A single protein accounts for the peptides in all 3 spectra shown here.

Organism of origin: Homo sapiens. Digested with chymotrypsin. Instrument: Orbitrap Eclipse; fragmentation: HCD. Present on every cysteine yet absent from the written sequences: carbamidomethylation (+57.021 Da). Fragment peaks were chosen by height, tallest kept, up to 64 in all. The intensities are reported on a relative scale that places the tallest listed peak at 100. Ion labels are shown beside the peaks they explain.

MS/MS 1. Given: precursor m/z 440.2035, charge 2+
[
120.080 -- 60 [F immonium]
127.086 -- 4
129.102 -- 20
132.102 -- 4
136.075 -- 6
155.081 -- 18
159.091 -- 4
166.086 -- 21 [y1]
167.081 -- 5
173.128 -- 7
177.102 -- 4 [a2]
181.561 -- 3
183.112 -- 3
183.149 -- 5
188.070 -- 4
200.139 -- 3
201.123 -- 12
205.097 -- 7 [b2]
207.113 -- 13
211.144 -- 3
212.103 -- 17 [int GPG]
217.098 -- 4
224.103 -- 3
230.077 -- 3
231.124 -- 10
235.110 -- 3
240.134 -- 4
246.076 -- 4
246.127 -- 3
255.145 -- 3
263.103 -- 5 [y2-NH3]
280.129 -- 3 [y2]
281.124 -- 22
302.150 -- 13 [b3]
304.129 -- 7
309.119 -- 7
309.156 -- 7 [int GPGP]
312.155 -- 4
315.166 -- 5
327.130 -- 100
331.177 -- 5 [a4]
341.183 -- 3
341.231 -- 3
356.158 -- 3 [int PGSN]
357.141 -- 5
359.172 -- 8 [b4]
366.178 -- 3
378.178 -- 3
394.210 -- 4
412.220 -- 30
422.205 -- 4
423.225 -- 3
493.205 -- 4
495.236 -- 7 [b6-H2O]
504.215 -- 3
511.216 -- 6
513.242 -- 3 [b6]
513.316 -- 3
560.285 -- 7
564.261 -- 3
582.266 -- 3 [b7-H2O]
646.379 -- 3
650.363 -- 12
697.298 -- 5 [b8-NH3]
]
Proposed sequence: FGPGPGSNF
Posterior probability: 99%
Could also be: none

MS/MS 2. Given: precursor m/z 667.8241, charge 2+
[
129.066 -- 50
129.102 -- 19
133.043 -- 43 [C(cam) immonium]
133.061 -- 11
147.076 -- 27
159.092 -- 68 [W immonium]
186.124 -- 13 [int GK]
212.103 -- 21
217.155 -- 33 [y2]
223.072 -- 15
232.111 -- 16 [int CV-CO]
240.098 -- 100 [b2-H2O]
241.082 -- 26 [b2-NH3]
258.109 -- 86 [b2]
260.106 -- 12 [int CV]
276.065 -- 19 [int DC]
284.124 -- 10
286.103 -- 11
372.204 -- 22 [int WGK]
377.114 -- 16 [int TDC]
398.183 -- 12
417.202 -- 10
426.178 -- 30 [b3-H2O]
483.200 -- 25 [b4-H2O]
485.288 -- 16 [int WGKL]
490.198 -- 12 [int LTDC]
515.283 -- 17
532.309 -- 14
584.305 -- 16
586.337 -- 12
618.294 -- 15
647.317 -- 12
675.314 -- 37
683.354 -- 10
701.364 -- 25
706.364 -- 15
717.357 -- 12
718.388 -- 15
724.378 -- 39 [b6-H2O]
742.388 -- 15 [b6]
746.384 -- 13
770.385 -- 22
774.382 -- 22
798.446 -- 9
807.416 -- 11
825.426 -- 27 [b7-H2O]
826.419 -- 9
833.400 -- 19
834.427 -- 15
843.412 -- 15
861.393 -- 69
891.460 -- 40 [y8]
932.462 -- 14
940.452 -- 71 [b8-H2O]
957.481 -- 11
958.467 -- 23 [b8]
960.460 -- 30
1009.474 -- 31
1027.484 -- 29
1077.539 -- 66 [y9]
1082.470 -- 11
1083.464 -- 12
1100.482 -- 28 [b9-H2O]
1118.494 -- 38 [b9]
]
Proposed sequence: EQWGKLTDCVV
Posterior probability: 99%
Could also be: none

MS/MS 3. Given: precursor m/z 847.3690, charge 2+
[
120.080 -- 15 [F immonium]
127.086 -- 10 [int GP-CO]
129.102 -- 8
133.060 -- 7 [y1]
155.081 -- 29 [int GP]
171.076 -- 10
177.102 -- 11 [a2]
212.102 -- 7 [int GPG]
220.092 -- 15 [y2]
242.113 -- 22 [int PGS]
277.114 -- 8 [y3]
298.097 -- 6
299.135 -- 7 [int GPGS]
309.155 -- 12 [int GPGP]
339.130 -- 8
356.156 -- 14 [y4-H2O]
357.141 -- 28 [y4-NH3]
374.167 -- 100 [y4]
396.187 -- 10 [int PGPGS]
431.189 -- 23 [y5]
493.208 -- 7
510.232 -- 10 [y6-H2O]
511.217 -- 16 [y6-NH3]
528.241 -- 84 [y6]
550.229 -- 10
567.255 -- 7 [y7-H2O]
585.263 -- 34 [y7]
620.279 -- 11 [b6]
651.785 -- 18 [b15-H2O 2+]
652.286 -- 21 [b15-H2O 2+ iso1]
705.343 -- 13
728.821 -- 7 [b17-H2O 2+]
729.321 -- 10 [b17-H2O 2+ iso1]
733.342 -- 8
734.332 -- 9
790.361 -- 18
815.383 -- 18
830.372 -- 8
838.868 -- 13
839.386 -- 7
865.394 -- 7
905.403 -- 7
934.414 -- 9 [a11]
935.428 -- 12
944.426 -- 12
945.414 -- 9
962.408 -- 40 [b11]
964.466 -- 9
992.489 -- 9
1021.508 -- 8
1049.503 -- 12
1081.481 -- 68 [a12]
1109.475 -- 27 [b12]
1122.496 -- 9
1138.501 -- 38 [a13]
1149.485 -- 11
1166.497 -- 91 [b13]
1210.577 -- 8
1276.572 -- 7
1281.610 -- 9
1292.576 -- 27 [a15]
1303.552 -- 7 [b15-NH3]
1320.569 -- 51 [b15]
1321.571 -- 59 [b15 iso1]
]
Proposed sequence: GFGDSRGGGGNFGPGPGSN
Posterior probability: 99%
Could also be: none

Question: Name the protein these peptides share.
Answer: Heterogeneous nuclear ribonucleoproteins A2/B1 (HNRNPA2B1, P22626).

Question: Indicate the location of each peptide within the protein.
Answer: EQWGKLTDCVV (42-52), GFGDSRGGGGNFGPGPGSN (208-226), FGPGPGSNF (219-227).

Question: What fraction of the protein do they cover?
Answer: Out of 353 residues, 31; that is 9%.